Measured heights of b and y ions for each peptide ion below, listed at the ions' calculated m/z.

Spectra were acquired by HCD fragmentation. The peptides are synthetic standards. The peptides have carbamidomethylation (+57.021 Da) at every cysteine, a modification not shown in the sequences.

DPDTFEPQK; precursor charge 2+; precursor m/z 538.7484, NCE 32
- 147.113|19% "y1"
- 213.087|39% "b2"
- 275.171|5% "y2"
- 328.114|30% "b3"
- 372.224|100% "y3"
- 429.162|14% "b4"
- 432.709|1% "y7(2+)"
- 481.235|37% "y8(2+)"
- 501.267|17% "y4"
- 576.230|5% "b5"
- 648.335|36% "y5"
- 705.273|13% "b6"
- 749.383|44% "y6"
- 802.325|1% "b7"
- 864.410|58% "y7"
- 930.384|2% "b8"
- 961.463|2% "y8"

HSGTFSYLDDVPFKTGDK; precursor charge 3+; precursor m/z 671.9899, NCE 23
- 147.113|8% "y1"
- 225.098|19% "b2"
- 319.161|2% "y3"
- 383.167|2% "b4"
- 390.669|4% "b7(2+)"
- 396.716|51% "y7(2+)"
- 420.209|7% "y4"
- 446.250|23% "y8(2+)"
- 447.211|13% "b8(2+)"
- 503.764|11% "y9(2+)"
- 504.725|2% "b9(2+)"
- 530.236|5% "b5"
- 548.304|2% "y5"
- 561.277|5% "y10(2+)"
- 562.238|9% "b10(2+)"
- 611.772|6% "b11(2+)"
- 617.268|16% "b6"
- 617.819|7% "y11(2+)"
- 695.372|5% "y6"
- 699.351|2% "y12(2+)"
- 742.867|1% "y13(2+)"
- 780.331|34% "b7"
- 792.425|100% "y7"
- 891.493|6% "y8"
- 893.415|7% "b8"
- 895.436|20% "y16(2+)"
- 934.429|8% "b17(2+)"
- 938.952|25% "y17(2+)"
- 1006.520|7% "y9"
- 1008.442|6% "b9"
- 1121.547|16% "y10"
- 1123.469|42% "b10"
- 1222.537|16% "b11"
- 1234.631|2% "y11"

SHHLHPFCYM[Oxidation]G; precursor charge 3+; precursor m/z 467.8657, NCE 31
- 223.075|8% "y2"
- 225.098|60% "b2"
- 238.124|1% "b4(2+)"
- 306.654|11% "b5(2+)"
- 355.180|4% "b6(2+)"
- 362.157|22% "b3"
- 428.714|32% "b7(2+)"
- 475.241|22% "b4"
- 508.730|100% "b8(2+)"
- 590.261|13% "b9(2+)"
- 612.300|36% "b5"
- 856.421|4% "b7"
- 1016.452|4% "b8"

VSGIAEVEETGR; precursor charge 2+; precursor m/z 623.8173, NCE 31
- 175.119|9% "y1"
- 187.108|19% "b2"
- 232.140|3% "y2"
- 244.129|29% "b3"
- 357.213|10% "b4"
- 428.250|4% "b5"
- 462.231|15% "y4"
- 557.293|6% "b6"
- 591.273|34% "y5"
- 690.342|41% "y6"
- 819.384|44% "y7"
- 890.421|100% "y8"
- 1003.505|4% "y9"
- 1060.527|25% "y10"
- 1147.559|14% "y11"

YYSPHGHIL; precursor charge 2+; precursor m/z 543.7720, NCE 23
- 132.102|39% "y1"
- 245.186|6% "y2"
- 288.666|8% "y5(2+)"
- 327.134|46% "b2"
- 337.193|10% "y6(2+)"
- 380.709|40% "y7(2+)"
- 414.166|27% "b3"
- 421.683|10% "b7(2+)"
- 462.240|13% "y8(2+)"
- 478.225|55% "b8(2+)"
- 576.325|13% "y5"
- 673.378|53% "y6"
- 760.410|100% "y7"
- 842.358|22% "b7"
- 923.473|13% "y8"

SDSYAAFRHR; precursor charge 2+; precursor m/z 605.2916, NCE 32
- 175.119|37% "y1"
- 203.066|10% "b2"
- 290.098|10% "b3"
- 312.178|11% "y2"
- 343.696|2% "y5(2+)"
- 379.214|4% "y6(2+)"
- 453.162|2% "b4"
- 460.746|4% "y7(2+)"
- 468.279|2% "y3"
- 504.262|100% "y8(2+)"
- 518.236|1% "b9(2+)"
- 524.199|2% "b5"
- 561.776|2% "y9(2+)"
- 595.236|1% "b6"
- 615.347|2% "y4"
- 686.385|4% "y5"
- 757.422|4% "y6"
- 898.405|12% "b8"
- 920.485|1% "y7"
- 1035.464|15% "b9"

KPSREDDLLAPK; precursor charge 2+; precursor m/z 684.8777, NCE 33
- 147.113|13% "y1"
- 226.155|18% "b2"
- 244.166|100% "y2"
- 315.203|19% "y3"
- 414.696|5% "b7(2+)"
- 428.287|2% "y4"
- 469.288|1% "b4"
- 471.238|6% "b8(2+)"
- 527.780|12% "b9(2+)"
- 528.788|1% "y9(2+)"
- 541.371|7% "y5"
- 563.299|15% "b10(2+)"
- 572.304|1% "y10(2+)"
- 598.331|1% "b5"
- 611.825|3% "b11(2+)"
- 620.830|4% "y11(2+)"
- 656.398|2% "y6"
- 713.358|6% "b6"
- 828.385|15% "b7"
- 900.467|1% "y8"
- 941.469|7% "b8"
- 1054.553|17% "b9"
- 1125.590|55% "b10"
- 1143.600|1% "y10"
- 1240.653|3% "y11"

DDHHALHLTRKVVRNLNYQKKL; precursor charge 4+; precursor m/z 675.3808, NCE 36
- 132.102|12% "y1"
- 231.061|2% "b2"
- 253.093|20% "b4(2+)"
- 260.197|100% "y2"
- 276.125|4% "b7(3+)"
- 368.120|97% "b3"
- 388.292|12% "y3"
- 413.683|2% "b7(2+)"
- 470.225|2% "b8(2+)"
- 505.179|25% "b4"
- 560.313|4% "b14(3+)"
- 576.216|15% "b5"
- 598.327|2% "b15(3+)"
- 598.800|3% "b10(2+)"
- 636.022|3% "b16(3+)"
- 662.847|5% "b11(2+)"
- 670.741|7% "y16(3+)"
- 674.036|8% "b17(3+)"
- 679.414|3% "y5"
- 689.300|7% "b6"
- 708.436|8% "y17(3+)"
- 732.115|20% "y18(3+)"
- 761.916|3% "b13(2+)"
- 771.077|19% "b19(3+)"
- 777.801|25% "y19(3+)"
- 813.775|26% "b20(3+)"
- 1010.551|4% "b17(2+)"
- 1020.584|4% "y8"
- 1156.112|6% "b19(2+)"